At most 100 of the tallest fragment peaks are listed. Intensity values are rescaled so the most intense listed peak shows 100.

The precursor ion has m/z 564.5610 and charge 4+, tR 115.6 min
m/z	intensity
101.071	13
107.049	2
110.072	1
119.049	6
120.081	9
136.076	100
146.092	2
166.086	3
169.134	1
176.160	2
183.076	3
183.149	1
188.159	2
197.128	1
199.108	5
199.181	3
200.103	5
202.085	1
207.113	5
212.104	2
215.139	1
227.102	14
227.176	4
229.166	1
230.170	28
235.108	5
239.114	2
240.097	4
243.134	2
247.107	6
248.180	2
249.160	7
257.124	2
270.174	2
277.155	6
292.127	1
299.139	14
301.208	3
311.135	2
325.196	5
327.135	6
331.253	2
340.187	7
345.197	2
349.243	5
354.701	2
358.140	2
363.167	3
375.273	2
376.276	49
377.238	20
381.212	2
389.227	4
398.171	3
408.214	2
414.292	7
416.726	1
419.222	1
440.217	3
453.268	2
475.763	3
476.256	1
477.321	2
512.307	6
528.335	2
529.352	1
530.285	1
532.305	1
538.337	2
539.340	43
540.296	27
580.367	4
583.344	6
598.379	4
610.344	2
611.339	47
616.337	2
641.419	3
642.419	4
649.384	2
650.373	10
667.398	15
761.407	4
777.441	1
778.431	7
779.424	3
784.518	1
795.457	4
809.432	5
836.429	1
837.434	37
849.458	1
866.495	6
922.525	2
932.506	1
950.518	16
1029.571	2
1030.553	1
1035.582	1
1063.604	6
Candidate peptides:
  [+229.1629]-FYAPELLYYAQQYK[+229.1629], 99%
Mods: a TMT 6/10/11-plex tag on the N-terminus and a TMT 6/10/11-plex tag on K14
Chemical formula: C105[13C]8H161N19[15N]2O27
Share of listed intensity explained: 78%
Bond coverage: 10 of 13
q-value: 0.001
Order not fixed by the main ion series: Y2-A3, P4-E5
Peak annotations: 101.07 [imm. Q], 120.08 [imm. F], 136.08 [imm. Y], 199.11 [int PE-CO], 199.18 [int LL-CO], 200.10 [int AQ], 207.11 [int YA-CO], 215.14 [int EL-CO], 227.10 [int PE], 227.18 [int LL], 230.17 [tag ion], 235.11 [int YA], 243.13 [int EL], 249.16 [int LY-CO], 257.12 [int QQ], 270.17 [y2 2+], 277.16 [int LY], 292.13 [int QY], 299.14 [int YY-CO], 327.14 [int YY], 340.19 [int PEL], 349.24 [a1], 363.17 [int YAQ], 376.28 [y1], 377.24 [b1], 398.17 [int YYA], 440.22 [int LYY], 453.27 [int PELL], 512.31 [a2], 539.34 [y2], 583.34 [a3], 611.34 [b3], 616.34 [int PELLY], 649.38 [y3-H2O], 650.37 [y3-NH3], 667.40 [y3], 777.44 [y4-H2O], 778.43 [y4-NH3], 795.46 [y4], 837.43 [b5], 866.50 [y5], 922.53 [a6], 932.51 [b6-H2O], 950.52 [b6], 1063.60 [b7]

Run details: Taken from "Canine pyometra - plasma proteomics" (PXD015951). Sample species: Canis lupus familiaris. Sample conditions: material: blood plasma. Proteins were cut into peptides with trypsin. Acquisition instrument: Q Exactive Plus.